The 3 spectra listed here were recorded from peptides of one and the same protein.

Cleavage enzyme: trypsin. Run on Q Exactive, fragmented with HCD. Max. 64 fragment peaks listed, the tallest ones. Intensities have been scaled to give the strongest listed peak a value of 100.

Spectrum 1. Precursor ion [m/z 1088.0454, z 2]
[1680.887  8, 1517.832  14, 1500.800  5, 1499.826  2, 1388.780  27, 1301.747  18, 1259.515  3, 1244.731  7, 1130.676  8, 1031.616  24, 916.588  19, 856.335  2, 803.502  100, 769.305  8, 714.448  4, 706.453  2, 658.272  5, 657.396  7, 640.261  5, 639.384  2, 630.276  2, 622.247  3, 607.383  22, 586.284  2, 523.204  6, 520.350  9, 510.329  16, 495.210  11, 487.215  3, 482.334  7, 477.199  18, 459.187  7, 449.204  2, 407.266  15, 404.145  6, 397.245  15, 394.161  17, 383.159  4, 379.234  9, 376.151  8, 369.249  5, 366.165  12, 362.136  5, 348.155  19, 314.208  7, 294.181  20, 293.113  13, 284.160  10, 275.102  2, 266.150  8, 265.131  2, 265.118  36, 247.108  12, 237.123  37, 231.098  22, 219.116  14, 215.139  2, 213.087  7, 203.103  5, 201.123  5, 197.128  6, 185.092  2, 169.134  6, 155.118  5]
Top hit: TYTEYESGNVDIPVSLLFK (99%)
Ions assigned: y2+ (294.181) | y3+ (407.266) | y4+ (520.350) | y5+ (607.383) | y6+ (706.453) | y7+ (803.502) | y8+ (916.588) | y9+ (1031.616) | y10+ (1130.676) | y11+ (1244.731) | y12+ (1301.747) | y13+ (1388.780) | y14+ (1517.832) | y15+ (1680.887) | b2+ (265.118) | b3+ (366.165) | b4+ (495.210) | b5+ (658.272) | b11+ (1259.515) | y14-H2O+ (1499.826) | y14-NH3+ (1500.800) | b2-H2O+ (247.108) | b3-H2O+ (348.155) | b4-H2O+ (477.199) | b5-H2O+ (640.261) | b6-H2O+ (769.305) | b7-H2O+ (856.335) | a2+ (237.123) | a5+ (630.276) | int. PV-CO (169.134) | int. PV (197.128) | int. SL (201.123) | int. TE-CO (203.103) | int. TE-H2O (213.087) | int. TE (231.098) | int. PVS-H2O (266.150) | int. EY-H2O (275.102) | int. PVS (284.160) | int. EY (293.113) | int. SLL (314.208) | int. YTE-H2O (376.151) | int. YTE (394.161) | int. IPVS (397.245) | int. PVSLL (510.329) | int. TEYE (523.204) | int. PVSLLF (657.396)

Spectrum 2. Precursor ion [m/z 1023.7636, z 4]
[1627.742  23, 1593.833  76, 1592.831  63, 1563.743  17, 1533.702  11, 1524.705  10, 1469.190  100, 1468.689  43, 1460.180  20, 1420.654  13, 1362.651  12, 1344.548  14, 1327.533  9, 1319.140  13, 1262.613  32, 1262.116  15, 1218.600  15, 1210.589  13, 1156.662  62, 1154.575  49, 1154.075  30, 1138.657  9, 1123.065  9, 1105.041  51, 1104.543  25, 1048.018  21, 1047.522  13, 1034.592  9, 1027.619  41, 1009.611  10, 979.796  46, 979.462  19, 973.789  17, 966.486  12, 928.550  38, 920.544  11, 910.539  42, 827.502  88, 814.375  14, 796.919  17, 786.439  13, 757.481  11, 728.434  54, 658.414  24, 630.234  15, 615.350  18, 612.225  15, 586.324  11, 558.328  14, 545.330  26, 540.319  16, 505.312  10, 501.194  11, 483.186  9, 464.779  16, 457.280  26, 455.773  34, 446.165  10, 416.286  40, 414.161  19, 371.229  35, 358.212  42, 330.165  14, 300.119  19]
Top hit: KIEPFLVTVEPDSNSEVNYNSHPGQEFNYVIEGVLK (99%)
Ions assigned: y4+ (416.286) | y5+ (545.330) | y6+ (658.414) | y7+ (757.481) | y8+ (920.544) | y9+ (1034.592) | y14+ (1592.831) | y14++ (796.919) | y18++ (1047.522) | y19++ (1104.543) | y20++ (1154.075) | y21++ (1218.600) | y22++ (1262.116) | y23++ (1319.140) | y24++ (1362.651) | y26++ (1468.689) | y26+++ (979.462) | b3+ (371.229) | b5+ (615.350) | b6+ (728.434) | b7+ (827.502) | b8+ (928.550) | b8++ (464.779) | b9+ (1027.619) | b10+ (1156.662) | y26-NH3++ (1460.180) | y27-NH3++ (1524.705) | b8-H2O+ (910.539) | b8-H2O++ (455.773) | b9-H2O+ (1009.611) | b9-H2O++ (505.312) | b10-H2O+ (1138.657) | int. PDS (300.119) | int. TVE (330.165) | int. PFL (358.212) | int. PDSN (414.161) | int. PFLV (457.280) | int. PDSNS (501.194) | int. PFLVT (558.328) | int. PDSNSE (630.234) | y26+++ M+1 (979.796) | y18++ M+1 (1048.018) | y19++ M+1 (1105.041) | y20++ M+1 (1154.575) | y22++ M+1 (1262.613) | y26++ M+1 (1469.190) | y14+ M+1 (1593.833)

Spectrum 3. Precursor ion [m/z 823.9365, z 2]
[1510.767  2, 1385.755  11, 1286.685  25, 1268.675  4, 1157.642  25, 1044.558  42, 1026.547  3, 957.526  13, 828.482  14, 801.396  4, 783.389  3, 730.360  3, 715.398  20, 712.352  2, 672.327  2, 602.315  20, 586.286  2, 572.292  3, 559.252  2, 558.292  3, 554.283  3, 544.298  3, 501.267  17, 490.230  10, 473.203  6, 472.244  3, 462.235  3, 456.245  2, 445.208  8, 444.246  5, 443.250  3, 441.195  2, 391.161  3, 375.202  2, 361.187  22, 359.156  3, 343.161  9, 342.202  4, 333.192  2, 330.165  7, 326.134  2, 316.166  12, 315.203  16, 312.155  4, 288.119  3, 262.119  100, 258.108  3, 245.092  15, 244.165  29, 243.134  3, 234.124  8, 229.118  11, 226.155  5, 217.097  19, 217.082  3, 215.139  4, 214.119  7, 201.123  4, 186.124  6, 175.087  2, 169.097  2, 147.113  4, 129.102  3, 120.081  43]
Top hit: FNVELSEILTGEAPK (99%)
Ions assigned: y1+ (147.113) | y2+ (244.165) | y3+ (315.203) | y4+ (444.246) | y5+ (501.267) | y6+ (602.315) | y7+ (715.398) | y8+ (828.482) | y9+ (957.526) | y10+ (1044.558) | y11+ (1157.642) | y12+ (1286.685) | y13+ (1385.755) | b2+ (262.119) | b3+ (361.187) | b4+ (490.230) | y1-H2O+ (129.102) | y2-H2O+ (226.155) | y10-H2O+ (1026.547) | y12-H2O+ (1268.675) | b2-NH3+ (245.092) | b4-NH3+ (473.203) | b5-NH3+ (586.286) | a2+ (234.124) | a3+ (333.192) | a4+ (462.235) | int. AP (169.097) | int. NV-CO (186.124) | int. LS (201.123) | int. NV (214.119) | int. LT (215.139) | int. SE (217.082) | int. VE (229.118) | int. EL (243.134) | int. GEA (258.108) | int. TGE (288.119) | int. ELS-H2O (312.155) | int. ELS (330.165) | int. VEL (342.202) | int. NVE (343.161) | int. TGEA (359.156) | int. LSEI (443.250) | int. NVEL (456.245) | immonium F (120.081)

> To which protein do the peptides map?
Cupin 2 conserved barrel domain protein (Cthe_0552, A3DCV9, Acetivibrio thermocellus).

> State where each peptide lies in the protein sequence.
TYTEYESGNVDIPVSLLFK (36-54), FNVELSEILTGEAPK (59-73), KIEPFLVTVEPDSNSEVNYNSHPGQEFNYVIEGVLK (107-142).

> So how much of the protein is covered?
Together they cover 70 out of 183 residues (38%).